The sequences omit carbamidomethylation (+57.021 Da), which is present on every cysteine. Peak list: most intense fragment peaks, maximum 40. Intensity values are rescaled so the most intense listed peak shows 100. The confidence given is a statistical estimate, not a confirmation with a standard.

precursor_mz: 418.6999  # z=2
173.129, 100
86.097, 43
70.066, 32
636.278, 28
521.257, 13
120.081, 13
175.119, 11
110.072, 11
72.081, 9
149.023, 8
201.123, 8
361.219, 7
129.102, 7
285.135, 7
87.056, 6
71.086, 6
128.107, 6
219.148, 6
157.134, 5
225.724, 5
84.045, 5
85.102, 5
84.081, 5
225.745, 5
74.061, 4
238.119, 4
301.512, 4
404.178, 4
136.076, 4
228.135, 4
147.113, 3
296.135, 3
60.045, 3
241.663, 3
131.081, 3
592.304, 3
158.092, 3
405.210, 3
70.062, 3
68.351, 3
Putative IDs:
  SIDCSVR [0.95]
Modifications: only the fixed ones; Monoisotopic mass: 835.3858 Da; Intensity explained: 56%; Bond coverage: 4 of 6; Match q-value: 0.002; Protein match: MoxR family ATPase (OGH68_09145, A0ABY6I7C0); Protein positions: 68-74; Organism: Streptomyces peucetius
Peak assignments:
* 60.045 = a1
* 72.081 = immonium V
* 86.097 = immonium L/I
* 158.092 = y1-NH3
* 173.129 = a2
* 175.119 = y1
* 201.123 = b2
* 361.219 = y3
* 521.257 = y4
* 636.278 = y5

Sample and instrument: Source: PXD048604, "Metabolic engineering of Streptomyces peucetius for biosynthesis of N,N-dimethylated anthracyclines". The sample derives from Streptomyces peucetius subsp. caesius. The digesting enzyme was trypsin. The spectra come from Q Exactive HF, and fragmentation was by HCD.